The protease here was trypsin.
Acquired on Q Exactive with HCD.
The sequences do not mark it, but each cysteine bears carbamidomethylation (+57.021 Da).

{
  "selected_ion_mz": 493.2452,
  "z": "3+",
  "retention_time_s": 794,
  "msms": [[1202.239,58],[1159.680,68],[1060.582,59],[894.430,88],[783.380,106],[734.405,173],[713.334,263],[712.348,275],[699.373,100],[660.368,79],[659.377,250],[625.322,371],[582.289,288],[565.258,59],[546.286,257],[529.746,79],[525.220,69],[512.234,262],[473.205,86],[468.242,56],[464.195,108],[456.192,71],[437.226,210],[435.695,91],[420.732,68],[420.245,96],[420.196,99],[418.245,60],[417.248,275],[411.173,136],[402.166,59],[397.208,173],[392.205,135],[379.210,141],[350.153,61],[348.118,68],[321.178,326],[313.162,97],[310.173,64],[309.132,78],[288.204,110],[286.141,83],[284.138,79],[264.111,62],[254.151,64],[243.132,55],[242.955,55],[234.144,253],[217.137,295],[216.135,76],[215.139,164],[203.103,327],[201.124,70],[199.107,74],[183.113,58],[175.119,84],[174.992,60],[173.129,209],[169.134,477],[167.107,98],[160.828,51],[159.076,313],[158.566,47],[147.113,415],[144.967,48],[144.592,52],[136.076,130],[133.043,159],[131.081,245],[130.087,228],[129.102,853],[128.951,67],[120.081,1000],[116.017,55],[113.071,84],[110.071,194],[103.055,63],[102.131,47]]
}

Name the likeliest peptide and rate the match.
KGNHFCGGSLVSSK (prob. 0.99)

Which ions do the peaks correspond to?
- 147.113: y1
- 234.144: y2
- 321.178: y3
- 420.245: y4
- 734.405: y8
- 894.430: y9
- 437.226: b4
- 473.205: b9 2+
- 529.746: b10 2+
- 129.102: y1-H2O
- 130.087: y1-NH3
- 216.135: y2-H2O
- 659.377: y7-H2O
- 420.196: b4-NH3
- 284.138: b5-NH3 2+
- 464.195: b9-H2O 2+
- 309.132: int(GNH)
- 110.071: immonium H
- 120.081: immonium F
- 133.043: immonium C(cam)